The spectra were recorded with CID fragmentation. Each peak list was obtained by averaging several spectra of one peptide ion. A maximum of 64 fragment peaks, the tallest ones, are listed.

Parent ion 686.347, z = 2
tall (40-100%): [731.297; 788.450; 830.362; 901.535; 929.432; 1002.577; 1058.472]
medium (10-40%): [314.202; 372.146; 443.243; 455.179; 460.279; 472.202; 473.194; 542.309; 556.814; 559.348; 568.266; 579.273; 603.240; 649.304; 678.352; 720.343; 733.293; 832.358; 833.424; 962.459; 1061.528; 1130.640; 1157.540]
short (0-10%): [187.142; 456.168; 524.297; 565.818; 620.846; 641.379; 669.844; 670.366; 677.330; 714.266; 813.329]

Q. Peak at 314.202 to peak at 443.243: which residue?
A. Between the peaks lies a gap of 129.041, matching glutamate (E), for which the residue mass is 129.043.

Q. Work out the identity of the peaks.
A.
mz,ion
472.202,y3+ +C[Carbamidomethyl]HR
603.240,y4+ +M
731.297,y5+ +Q
830.362,y6+ +V
929.432,y7+ +V
1058.472,y8+ +E
1157.540,y9+ +V
579.273,y9++
314.202,b3+ +TIV
443.243,b4+ +E
542.309,b5+ +V
641.379,b6+ +V
455.179,y3-NH3+
714.266,y5-NH3+
524.297,b5-H2O+
187.142,a2+
677.330,parent-H2O++

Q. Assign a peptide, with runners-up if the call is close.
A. TIVEVVQMC[Carbamidomethyl]HR
How sure: almost certain, 99%

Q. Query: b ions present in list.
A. b3, b4, b5 and b6.